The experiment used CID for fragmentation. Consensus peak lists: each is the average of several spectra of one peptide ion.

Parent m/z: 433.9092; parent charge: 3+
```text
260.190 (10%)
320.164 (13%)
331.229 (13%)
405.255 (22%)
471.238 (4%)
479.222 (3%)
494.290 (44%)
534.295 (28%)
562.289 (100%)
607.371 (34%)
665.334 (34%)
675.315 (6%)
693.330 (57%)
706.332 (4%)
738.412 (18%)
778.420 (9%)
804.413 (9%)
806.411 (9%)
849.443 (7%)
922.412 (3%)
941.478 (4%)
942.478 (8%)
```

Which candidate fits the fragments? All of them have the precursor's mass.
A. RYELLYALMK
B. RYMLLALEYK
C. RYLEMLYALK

Choice C (RYLEMLYALK).

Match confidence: 0.99
Fragment annotation:
* 260.190 = y(2)
* 320.164 = b(2)
* 331.229 = y(3)
* 405.255 = a(3)
* 479.222 = int(MLYA)
* 494.290 = y(4)
* 534.295 = a(4)
* 562.289 = b(4)
* 607.371 = y(5)
* 665.334 = a(5)
* 675.315 = b(5)-H2O
* 693.330 = b(5)
* 738.412 = y(6)
* 778.420 = a(6)
* 806.411 = b(6)
* 849.443 = y(7)-H2O